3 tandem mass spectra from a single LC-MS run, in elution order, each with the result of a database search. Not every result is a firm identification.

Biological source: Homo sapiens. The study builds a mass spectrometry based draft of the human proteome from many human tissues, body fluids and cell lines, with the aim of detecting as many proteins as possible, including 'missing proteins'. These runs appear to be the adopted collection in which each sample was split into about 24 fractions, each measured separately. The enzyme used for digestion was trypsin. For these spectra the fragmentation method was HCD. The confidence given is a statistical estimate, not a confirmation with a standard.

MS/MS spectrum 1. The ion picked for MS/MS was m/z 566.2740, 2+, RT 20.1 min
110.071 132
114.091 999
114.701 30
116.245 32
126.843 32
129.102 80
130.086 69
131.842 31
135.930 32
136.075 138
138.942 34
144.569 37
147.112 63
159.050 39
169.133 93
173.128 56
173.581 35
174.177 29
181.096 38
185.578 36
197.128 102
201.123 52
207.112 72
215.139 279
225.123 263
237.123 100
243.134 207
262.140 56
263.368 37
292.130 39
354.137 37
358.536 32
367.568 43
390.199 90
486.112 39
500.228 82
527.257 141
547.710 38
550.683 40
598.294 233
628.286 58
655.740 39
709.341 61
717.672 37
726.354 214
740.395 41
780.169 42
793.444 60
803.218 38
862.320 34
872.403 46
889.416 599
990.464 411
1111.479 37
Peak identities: 147.112 y1, 262.140 y2, 390.199 y3, 527.257 y4, 598.294 y5, 726.354 y6, 889.416 y7, 990.464 y8, 243.134 b2, 129.102 y1-H2O, 130.086 y1-NH3, 225.123 b2-H2O, 114.091 a1, 215.139 a2, 292.130 internal YQ, 500.228 internal YQAH, 110.071 imm(H), 136.075 imm(Y)
Suggested sequence: [Acetyl]-VTYQAHQDK
Confidence: very strong, 99%
Could also be: nothing close
Chemical formula: C49H74N14O17 | Matched intensity: 71% | Backbone bonds with an ion: 8 of 8 | Neutral mass: 1130.533 Da

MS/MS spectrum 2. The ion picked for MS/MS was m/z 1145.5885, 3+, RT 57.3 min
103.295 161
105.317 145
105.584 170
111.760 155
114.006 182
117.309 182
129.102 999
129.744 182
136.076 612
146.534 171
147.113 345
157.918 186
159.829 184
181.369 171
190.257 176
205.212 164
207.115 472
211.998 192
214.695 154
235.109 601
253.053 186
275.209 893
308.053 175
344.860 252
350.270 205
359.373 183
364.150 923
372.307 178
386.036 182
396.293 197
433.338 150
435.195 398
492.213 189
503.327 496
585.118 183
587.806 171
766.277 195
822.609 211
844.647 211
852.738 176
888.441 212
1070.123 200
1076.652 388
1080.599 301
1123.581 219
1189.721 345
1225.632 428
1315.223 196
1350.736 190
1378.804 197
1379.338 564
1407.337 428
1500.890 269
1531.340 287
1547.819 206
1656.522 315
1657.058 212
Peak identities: 147.113 y1, 275.209 y2, 503.327 y4, 235.109 b2, 364.150 b3, 435.195 b4, 492.213 b5, 129.102 y1-H2O, 207.115 a2, 136.076 imm(Y)
Suggested sequence: YAEAGEGPISHLATTALQRYDLPFITDEVKK isolated at M+1
Confidence: weak, 45%
Could also be: YAEAGEGPISHLATTALQ[Deamidated]RYDLPFITDEVKK, very weak, 15%
The extra dalton could be deamidation or an isotope peak.
Neutral mass: 3433.744 Da (M+1 peak)

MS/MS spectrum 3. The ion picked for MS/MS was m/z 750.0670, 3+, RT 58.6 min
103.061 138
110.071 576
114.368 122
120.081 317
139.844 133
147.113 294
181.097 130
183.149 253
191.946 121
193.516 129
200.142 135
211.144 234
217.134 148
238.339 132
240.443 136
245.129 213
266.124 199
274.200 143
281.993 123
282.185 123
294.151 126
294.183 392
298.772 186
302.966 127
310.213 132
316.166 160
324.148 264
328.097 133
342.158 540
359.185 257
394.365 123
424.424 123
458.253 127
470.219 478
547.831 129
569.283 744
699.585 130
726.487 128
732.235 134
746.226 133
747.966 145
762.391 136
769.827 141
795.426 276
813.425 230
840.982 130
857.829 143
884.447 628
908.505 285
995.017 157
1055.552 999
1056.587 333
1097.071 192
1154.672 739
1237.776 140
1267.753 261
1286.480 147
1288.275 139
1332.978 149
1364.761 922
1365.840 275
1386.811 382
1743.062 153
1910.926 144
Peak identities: 147.113 y1, 294.183 y2, 1055.552 y8, 1364.761 y11, 342.158 b3, 470.219 b4, 569.283 b5, 884.447 b8, 324.148 b3-H2O, 282.185 internal API, 310.213 internal PIV, 316.166 internal PFA, 110.071 imm(H), 120.081 imm(F)
Suggested sequence: GFHQVPFAPIVFIERTDFK
Confidence: strong, 90%
Could also be: nothing close
Chemical formula: C109H158N26O26 | Matched intensity: 42% | Backbone bonds with an ion: 7 of 18 | Neutral mass: 2247.179 Da